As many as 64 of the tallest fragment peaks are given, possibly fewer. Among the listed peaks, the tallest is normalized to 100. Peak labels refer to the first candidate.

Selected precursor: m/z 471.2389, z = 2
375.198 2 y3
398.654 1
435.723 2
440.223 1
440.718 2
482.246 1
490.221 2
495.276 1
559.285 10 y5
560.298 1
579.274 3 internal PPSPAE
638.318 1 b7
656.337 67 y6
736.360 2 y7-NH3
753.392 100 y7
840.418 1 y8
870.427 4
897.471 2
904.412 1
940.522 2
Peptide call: TSPPSPAER (very high, 99%)
Modified residues: none
Calculated mass: 940.4614 Da
Intensity explained: 90%
Bond coverage: 6 of 8
Residues the ladder does not order: S5-P6, E8-R9

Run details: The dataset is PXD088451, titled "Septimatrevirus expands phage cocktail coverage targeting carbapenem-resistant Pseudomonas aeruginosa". Cleaved with trypsin. Instrument of acquisition: timsTOF HT.